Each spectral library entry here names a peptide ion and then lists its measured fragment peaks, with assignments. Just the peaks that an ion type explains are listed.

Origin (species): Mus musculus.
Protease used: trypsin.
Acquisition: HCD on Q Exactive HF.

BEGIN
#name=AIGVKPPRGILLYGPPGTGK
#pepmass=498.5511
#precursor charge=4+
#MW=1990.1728
127.087(16) int GP-CO | 129.102(48) y1-H2O | 130.086(7) y1-NH3 | 136.076(100) Y immonium | 147.113(14) y1 | 155.081(16) int GP | 157.134(33) a2 | 185.128(18) b2
204.134(13) y2 | 242.150(22) b3 | 256.130(4) int PGT | 278.658(34) y6++ | 305.181(9) y3 | 313.152(5) int PGTG | 313.223(16) a4 | 341.218(9) b4
362.203(12) y4 | 410.204(4) int PPGTG | 441.246(11) y5-H2O | 459.256(78) y5 | 495.319(10) b10++ | 551.858(46) b11++ | 556.308(32) y6 | 595.315(4) y7-H2O
608.400(47) b12++ | 613.330(30) y7 | 634.403(5) int PPRGIL | 689.930(5) b13++ | 718.444(18) b14++ | 761.935(6) y15++ | 776.393(7) y8 | 1215.792(4) b12
END
ID confidence: near certain, 99%

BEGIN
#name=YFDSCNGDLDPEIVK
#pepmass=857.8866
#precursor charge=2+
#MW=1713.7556
102.056(8) E immonium | 120.081(59) F immonium | 129.102(20) y1-H2O | 130.086(18) y1-NH3 | 136.076(95) Y immonium | 147.113(31) y1 | 227.104(9) int PE | 246.181(13) y2
263.104(9) int FD | 283.144(80) a2 | 311.140(18) b2 | 340.188(15) int PEI | 359.267(6) y3 | 426.167(24) b3 | 439.254(8) int PEIV | 585.360(100) y5
700.388(14) y6 | 813.479(11) y7 | 928.506(9) y8 | 985.516(19) y9 | 1099.553(18) y10 | 1202.570(14) y11 | 1289.625(14) y12 | 1404.638(19) y13
END
ID confidence: near certain, 99%